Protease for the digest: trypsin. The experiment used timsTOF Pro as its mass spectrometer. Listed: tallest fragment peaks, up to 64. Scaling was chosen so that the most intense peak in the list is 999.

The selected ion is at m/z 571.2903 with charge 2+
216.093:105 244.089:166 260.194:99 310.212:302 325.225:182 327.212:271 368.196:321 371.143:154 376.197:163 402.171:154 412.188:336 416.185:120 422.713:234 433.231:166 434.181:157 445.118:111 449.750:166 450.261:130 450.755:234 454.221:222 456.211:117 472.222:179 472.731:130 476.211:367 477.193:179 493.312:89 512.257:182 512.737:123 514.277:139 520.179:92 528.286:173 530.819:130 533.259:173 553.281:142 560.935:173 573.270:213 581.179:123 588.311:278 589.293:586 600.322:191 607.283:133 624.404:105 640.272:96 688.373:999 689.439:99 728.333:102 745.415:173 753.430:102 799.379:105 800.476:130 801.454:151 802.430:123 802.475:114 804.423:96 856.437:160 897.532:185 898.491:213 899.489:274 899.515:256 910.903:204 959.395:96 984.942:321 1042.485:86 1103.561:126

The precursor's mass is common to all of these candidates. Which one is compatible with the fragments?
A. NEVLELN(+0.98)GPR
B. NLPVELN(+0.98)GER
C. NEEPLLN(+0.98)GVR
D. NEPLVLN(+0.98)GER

Candidate D, NEPLVLN(+0.98)GER. Matches (b and y ions) = 4 for A, 3 for B, 4 for C and 9 for D.

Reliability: 90%
Ions assigned: y4 at 476.211 | y5 at 589.293 | y6 at 688.373 | y7 at 801.454 | y8 at 898.491 | y8++ at 449.750 | y9++ at 514.277 | b2 at 244.089 | b4 at 454.221 | internal-PLV at 310.212